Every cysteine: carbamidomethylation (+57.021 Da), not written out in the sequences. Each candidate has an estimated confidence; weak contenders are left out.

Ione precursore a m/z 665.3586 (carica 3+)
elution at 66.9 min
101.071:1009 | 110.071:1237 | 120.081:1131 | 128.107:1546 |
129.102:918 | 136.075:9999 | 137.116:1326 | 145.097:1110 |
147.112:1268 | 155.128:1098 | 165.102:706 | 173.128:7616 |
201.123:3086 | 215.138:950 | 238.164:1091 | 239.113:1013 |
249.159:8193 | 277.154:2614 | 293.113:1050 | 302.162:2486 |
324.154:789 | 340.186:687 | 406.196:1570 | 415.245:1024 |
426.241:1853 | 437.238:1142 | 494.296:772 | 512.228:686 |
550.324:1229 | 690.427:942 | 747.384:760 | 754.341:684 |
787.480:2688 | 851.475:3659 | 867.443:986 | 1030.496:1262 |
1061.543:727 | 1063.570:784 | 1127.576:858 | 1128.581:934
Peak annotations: 110.07 = imm(H), 136.08 = imm(Y), 137.12 = y1-H2O, 155.13 = y1, 215.14 = int. LT, 238.16 = y2-CH4SO, 239.11 = int. TH, 249.16 = a2, 277.15 = b2, 293.11 = int. YE, 302.16 = y2, 324.15 = int. PPE, 340.19 = int. PEI, 406.20 = b3, 415.25 = y3, 426.24 = y7²⁺, 437.24 = int. IPPE, 512.23 = int. LTHC, 550.32 = int. PPEII, 690.43 = y6-CH4SO, 787.48 = y7-CH4SO, 851.48 = y7, 1030.50 = b8
Top hit: LYELLTHCIPPEIIM(+15.99)K(+8.01)
Assignment confidence: 0.90
Modified residues: oxidation on M15 and a heavy SILAC label on K16
Formula: C85[13C]6H148N18[15N]2O25S2
Theoretical neutral mass: 1993.0508 Da
Mass error: +1.6 ppm
Explained intensity: 66%
Bonds covered: 7 of 15
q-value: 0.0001
Observed mass: 1993.054 Da
Stretches of unproven order: L1-Y2, L4-C8, P10-I13

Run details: Organism: Homo sapiens. Experimental condition: strain: HEK293T; material: nuclear extract pull-down; extract: mononucleosome pull-down, in-gel digest; bait: H2AK119ub1 mononucleosome and unmodified H2A mononucleosome mixed. The proteins underwent trypsin digestion. Spectra were acquired by HCD fragmentation; the instrument was Q Exactive.